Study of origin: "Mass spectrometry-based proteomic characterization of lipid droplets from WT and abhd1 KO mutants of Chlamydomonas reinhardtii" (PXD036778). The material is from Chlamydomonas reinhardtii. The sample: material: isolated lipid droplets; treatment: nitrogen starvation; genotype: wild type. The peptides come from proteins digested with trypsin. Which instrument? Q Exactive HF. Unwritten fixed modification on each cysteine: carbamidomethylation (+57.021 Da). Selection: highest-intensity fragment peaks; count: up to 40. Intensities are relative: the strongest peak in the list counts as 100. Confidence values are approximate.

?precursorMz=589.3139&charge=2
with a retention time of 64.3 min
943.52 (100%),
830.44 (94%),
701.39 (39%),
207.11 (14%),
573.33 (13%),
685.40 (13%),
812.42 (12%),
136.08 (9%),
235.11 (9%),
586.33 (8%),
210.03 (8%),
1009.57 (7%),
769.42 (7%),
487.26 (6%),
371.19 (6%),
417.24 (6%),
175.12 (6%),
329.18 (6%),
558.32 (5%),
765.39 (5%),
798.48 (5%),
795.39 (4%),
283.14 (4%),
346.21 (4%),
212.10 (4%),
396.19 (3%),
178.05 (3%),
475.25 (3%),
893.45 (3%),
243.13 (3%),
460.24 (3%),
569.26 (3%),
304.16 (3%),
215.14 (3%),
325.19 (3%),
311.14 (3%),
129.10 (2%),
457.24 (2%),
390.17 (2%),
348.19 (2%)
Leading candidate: AYLEQK[+27.9949]LER
Confidence in the match: 90%
Elemental formula: C52H84N14O17
Calculated mass: 1176.6139 Da
Intensity explained: 73%
Cleavages seen: 7 of 8
Precursor neutral mass: 1176.613 Da
Order taken from the database: A1-Y2
Peak annotations:
943.52 (100%) y7,
830.44 (94%) y6,
701.39 (39%) y5,
207.11 (14%) a2,
573.33 (13%) y4,
685.40 (13%) ?,
812.42 (12%) y6-H2O,
136.08 (9%) imm Y,
235.11 (9%) b2,
586.33 (8%) ?,
210.03 (8%) ?,
1009.57 (7%) ?,
769.42 (7%) ?,
487.26 (6%) ?,
371.19 (6%) internal LEQ,
417.24 (6%) y3,
175.12 (6%) y1,
329.18 (6%) ?,
558.32 (5%) ?,
765.39 (5%) ?,
798.48 (5%) ?,
795.39 (4%) ?,
283.14 (4%) ?,
346.21 (4%) ?,
212.10 (4%) ?,
396.19 (3%) ?,
178.05 (3%) ?,
475.25 (3%) ?,
893.45 (3%) ?,
243.13 (3%) internal LE,
460.24 (3%) ?,
569.26 (3%) ?,
304.16 (3%) y2,
215.14 (3%) internal LE-CO,
325.19 (3%) ?,
311.14 (3%) ?,
129.10 (2%) ?,
457.24 (2%) ?,
390.17 (2%) ?,
348.19 (2%) b3